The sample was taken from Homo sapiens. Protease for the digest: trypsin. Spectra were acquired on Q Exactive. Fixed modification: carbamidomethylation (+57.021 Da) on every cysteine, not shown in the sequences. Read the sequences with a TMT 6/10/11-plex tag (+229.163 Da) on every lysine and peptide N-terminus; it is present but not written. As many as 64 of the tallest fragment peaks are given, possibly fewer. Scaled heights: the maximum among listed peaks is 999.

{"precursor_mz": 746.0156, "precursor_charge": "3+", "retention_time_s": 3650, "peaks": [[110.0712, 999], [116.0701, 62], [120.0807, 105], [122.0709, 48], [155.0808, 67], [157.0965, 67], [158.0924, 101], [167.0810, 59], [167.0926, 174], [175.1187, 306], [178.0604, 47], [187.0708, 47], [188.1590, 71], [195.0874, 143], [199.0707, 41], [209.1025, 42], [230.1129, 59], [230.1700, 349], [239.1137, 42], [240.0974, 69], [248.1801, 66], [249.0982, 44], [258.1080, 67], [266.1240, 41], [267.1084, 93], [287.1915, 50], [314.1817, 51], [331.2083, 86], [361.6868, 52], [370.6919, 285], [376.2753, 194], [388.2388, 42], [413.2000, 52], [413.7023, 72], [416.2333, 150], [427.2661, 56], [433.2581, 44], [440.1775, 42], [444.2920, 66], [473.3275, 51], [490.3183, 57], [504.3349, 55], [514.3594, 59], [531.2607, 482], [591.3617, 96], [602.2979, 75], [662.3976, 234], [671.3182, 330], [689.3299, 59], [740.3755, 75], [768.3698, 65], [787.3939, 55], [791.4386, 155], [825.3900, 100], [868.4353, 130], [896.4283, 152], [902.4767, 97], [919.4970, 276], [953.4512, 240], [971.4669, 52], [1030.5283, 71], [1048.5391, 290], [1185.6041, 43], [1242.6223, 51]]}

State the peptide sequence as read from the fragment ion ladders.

Neutral precursor mass: 2235.025 Da, from m/z 746.0156 at charge 3+.

With water plus a proton (19.018) as the starting point, the y ladder from the C-terminus reads:
y1 175.1187: +156.1009 = R
y ion 331.2083: +156.0896 = a gap, perhaps R, or G + V
y ion 444.2920: +113.0837 = L/I
y ion 591.3617: +147.0697 = F
y ion 662.3976: +71.0359 = A
y ion 791.4386: +129.0410 = E
y ion 919.4970: +128.0584 = Q
y ion 1048.5391: +129.0421 = E
y ion 1185.6041: +137.0650 = H
y ion 1242.6223: +57.0182 = G
From the last y ion up to MH+: 993.41 = a stretch that the mass alone does not identify

b ions, from the N-terminus, starting at a proton (1.007):
b1 287.1915: +286.1842 = G with the terminal +229.16
b2 416.2333: +129.0418 = E
b3 531.2607: +115.0274 = D
b4 602.2979: +71.0372 = A

From b 602.2979, y 1242.6223 and the neutral mass: 392.12 = a stretch that the mass alone does not identify

From these steps alone: GEDA[392.12 Da]GHEQEAFL[156.0896 Da]R. Mass does not tell L from I, so L stands for either.

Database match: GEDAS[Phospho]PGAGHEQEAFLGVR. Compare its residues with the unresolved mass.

392.12 = S[Phospho]PGA (calculated 392.110)
156.0896 = GV (calculated 156.090)
The peptide's calculated mass is 2235.016 Da.

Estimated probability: 99%
Peaks accounted for: immonium H = 110.0712 | immonium F = 120.0807 | int(PG) = 155.0808 | int(GV) = 157.0965 | y1-NH3 = 158.0924 | int(GH-CO) = 167.0926 | y1 = 175.1187 | int(DA) = 187.0708 | int(GH) = 195.0874 | int(EQ-CO) = 230.1129 | whole tag = 230.1700 | int(HE-CO) = 239.1137 | int(EQ-H2O) = 240.0974 | int(HE-H2O) = 249.0982 | int(EQ) = 258.1080 | int(AGH) = 266.1240 | int(HE) = 267.1084 | b1 = 287.1915 | y3-NH3 = 314.1817 | y3 = 331.2083 | a2 = 388.2388 | b2 = 416.2333 | y4-NH3 = 427.2661 | y4 = 444.2920 | b3 = 531.2607 | y5 = 591.3617 | b4 = 602.2979 | y6 = 662.3976 | b5-H3PO4 = 671.3182 | b6-H3PO4 = 768.3698 | y7 = 791.4386 | b7-H3PO4 = 825.3900 | b8-H3PO4 = 896.4283 | y8-NH3 = 902.4767 | y8 = 919.4970 | b9-H3PO4 = 953.4512 | y9-H2O = 1030.5283 | y9 = 1048.5391 | y10 = 1185.6041 | y11 = 1242.6223